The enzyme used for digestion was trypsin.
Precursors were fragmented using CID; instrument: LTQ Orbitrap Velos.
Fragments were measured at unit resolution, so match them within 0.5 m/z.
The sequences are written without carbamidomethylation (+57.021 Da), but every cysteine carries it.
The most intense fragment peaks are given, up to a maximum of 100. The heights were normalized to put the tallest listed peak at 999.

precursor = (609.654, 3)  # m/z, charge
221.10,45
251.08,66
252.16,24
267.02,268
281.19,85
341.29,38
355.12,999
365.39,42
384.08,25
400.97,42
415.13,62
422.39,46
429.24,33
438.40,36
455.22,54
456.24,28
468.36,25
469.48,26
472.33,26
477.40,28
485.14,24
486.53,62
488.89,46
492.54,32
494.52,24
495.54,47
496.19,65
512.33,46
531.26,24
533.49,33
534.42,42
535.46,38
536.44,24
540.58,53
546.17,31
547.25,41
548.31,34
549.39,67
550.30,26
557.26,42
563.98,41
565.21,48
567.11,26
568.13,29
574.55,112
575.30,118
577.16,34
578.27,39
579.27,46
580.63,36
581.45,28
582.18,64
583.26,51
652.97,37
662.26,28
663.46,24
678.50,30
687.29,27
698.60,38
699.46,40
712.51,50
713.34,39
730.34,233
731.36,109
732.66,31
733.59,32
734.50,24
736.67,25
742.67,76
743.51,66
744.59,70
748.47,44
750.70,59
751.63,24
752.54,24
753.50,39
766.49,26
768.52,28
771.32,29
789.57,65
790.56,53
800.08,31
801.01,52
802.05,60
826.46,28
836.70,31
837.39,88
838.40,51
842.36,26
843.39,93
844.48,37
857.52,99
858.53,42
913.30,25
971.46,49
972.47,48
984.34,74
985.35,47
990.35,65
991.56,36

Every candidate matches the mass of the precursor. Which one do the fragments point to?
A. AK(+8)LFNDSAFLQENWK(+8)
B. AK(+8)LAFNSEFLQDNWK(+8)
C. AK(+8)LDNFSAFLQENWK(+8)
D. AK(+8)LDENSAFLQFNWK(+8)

Option D: AK(+8)LDENSAFLQFNWK(+8).

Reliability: 0.99
Peak labels: 730.34 [y5], 575.30 [y9++], 731.36 [y5 iso1], 843.39 [y6], 837.39 [b8], 455.22 [y3], 838.40 [b8 iso1], 565.21 [b5], 844.48 [y6 iso1]